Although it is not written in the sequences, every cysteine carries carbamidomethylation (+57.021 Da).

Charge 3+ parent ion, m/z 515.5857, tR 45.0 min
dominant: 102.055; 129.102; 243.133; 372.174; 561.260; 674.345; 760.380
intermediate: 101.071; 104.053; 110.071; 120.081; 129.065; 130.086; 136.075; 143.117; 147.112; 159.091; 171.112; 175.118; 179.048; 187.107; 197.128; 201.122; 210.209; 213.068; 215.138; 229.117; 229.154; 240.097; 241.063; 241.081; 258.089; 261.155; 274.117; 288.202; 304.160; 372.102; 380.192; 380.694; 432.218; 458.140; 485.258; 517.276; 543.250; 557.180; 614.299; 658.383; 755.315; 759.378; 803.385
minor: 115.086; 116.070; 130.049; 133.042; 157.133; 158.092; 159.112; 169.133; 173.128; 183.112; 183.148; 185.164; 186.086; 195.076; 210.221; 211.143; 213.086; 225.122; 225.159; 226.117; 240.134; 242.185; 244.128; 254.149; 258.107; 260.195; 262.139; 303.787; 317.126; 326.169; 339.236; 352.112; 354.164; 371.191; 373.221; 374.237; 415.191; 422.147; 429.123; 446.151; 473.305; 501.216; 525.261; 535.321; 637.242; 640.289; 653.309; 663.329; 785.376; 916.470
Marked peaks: y1 at 175.12, y2 at 304.16, y3 at 432.22, y4 at 561.26, y5 at 674.35, y6 at 803.39, b2 at 243.13, b3 at 372.17, b4 at 485.26, b5 at 614.30, y1-NH3 at 158.09, y3-NH3 at 415.19, y4-H2O at 543.25, y6-H2O at 785.38, b2-H2O at 225.12, b3-H2O at 354.16, a2 at 215.14, int LEQ at 371.19, int EELE at 501.22, immonium Q at 101.07, immonium E at 102.06
Possible identities:
1. IEELEQELEQER [0.99]
Error: -0.8 ppm
Backbone bonds with an ion: 10 of 11
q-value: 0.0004
From protein: Myosin heavy chain, striated muscle-like isoform X1 (LOC116299520, A0A6P8IE54)
Residues: 1105-1116

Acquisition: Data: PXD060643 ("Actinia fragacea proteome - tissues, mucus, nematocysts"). Material from Actinia fragacea was analysed. Sample conditions: extract: SDT buffer protein extract, trypsin digest. enzyme=trypsin. Instrument: Q Exactive HF (fragmentation by HCD).